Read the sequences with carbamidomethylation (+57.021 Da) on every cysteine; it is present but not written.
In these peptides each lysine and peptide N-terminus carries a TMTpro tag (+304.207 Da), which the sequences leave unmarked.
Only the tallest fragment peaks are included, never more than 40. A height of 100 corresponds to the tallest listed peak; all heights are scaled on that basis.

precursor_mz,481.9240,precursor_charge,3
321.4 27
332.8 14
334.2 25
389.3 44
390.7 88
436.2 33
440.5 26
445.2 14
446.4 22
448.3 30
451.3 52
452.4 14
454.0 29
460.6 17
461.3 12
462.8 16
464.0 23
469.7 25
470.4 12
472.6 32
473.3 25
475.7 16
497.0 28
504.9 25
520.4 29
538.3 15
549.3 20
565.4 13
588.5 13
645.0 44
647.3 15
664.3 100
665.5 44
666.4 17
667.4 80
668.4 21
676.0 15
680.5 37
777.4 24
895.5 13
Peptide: SQFLDLNM[Oxidation]R
How sure: very high, 99%
Competing matches: none
Mods: oxidation on M8
Chemical formula: C56[13C]7H103N15[15N]2O19S
Calculated monoisotopic mass: 1442.7512 Da
Explained intensity: 51%
Backbone bonds with an ion: 5 of 8
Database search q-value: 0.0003
Observed mass: 1442.750 Da
Residues whose order the peaks leave open: S1-Q2, N7-R9
Identified fragments:
321.4 27 n/a
332.8 14 y5++
334.2 25 n/a
389.3 44 y6++
390.7 88 b4++
436.2 33 y3
440.5 26 n/a
445.2 14 n/a
446.4 22 n/a
448.3 30 b5++
451.3 52 n/a
452.4 14 n/a
454.0 29 n/a
460.6 17 n/a
461.3 12 n/a
462.8 16 y7++
464.0 23 n/a
469.7 25 n/a
470.4 12 n/a
472.6 32 n/a
473.3 25 n/a
475.7 16 n/a
497.0 28 n/a
504.9 25 b6++
520.4 29 b2
538.3 15 n/a
549.3 20 y4
565.4 13 n/a
588.5 13 n/a
645.0 44 n/a
647.3 15 n/a
664.3 100 y5
665.5 44 y5 M+1
666.4 17 n/a
667.4 80 b3
668.4 21 b3 M+1
676.0 15 n/a
680.5 37 n/a
777.4 24 y6
895.5 13 b5

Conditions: Material from Homo sapiens was analysed. Conditions of this sample: material: retina (macular punch inferior to fovea); mixed in multiplex: post-mortem interval 12 h and 18 h, 7 donors; fraction: high pH fraction 26% acetonitrile. The digesting enzyme was trypsin. The spectra come from Orbitrap Eclipse, and fragmentation was by CID. Fragment tolerance: 0.5 m/z.